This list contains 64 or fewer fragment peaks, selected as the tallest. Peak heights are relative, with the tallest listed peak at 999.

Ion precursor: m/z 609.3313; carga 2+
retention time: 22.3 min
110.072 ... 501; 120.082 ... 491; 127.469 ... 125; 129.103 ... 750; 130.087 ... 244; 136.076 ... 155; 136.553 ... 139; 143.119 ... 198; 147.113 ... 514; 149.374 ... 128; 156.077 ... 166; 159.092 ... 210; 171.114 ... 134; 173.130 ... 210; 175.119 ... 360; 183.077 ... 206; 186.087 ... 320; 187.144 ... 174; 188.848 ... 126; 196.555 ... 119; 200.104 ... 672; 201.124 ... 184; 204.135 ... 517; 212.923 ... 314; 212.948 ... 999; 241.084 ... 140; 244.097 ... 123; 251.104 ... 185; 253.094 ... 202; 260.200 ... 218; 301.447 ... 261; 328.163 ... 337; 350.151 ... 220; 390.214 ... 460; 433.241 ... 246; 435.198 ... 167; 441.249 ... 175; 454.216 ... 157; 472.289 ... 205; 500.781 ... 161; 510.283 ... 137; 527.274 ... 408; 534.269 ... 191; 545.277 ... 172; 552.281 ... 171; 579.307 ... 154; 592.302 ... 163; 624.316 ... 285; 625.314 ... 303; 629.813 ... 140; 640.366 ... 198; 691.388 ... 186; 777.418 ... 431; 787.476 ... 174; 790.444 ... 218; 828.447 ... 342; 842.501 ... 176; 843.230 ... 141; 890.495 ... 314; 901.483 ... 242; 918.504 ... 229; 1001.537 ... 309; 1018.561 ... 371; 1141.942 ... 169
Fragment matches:
| m/z | ion |
|---|---|
| 147.113 | y1 +K |
| 204.135 | y2 +G |
| 390.214 | y3 +W |
| 527.274 | y4 +H |
| 640.366 | y5 +L |
| 777.418 | y6 +H |
| 890.495 | y7 +L |
| 1018.561 | y8 +Q |
| 200.104 | b2 +AQ |
| 328.163 | b3 +Q |
| 441.249 | b4 +L |
| 691.388 | b6 +HL |
| 828.447 | b7 +H |
| 129.103 | y1-18 |
| 130.087 | y1-17 |
| 1001.537 | y8-17 |
| 183.077 | b2-17 |
| 110.072 | imm. H |
| 159.092 | imm. W |
Sequence: AQQLHLHWGK (very high, 99%)
Monoisotopic mass: 1216.6465 Da
Error: +1.2 ppm
Matched intensity: 42%
Bonds covered: 8 of 9
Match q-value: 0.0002
From protein: Carbonic anhydrase (ca4b, Q6DBS1)
Position in protein: 122-131
Species: Danio rerio
Residues the ladder does not order: A1-Q2

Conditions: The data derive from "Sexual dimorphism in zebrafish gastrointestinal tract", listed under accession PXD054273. The sample derives from Danio rerio. Conditions of this sample: material: gastrointestinal tract. Proteolytic enzyme: trypsin. Instrument: Q Exactive HF; fragmentation: HCD.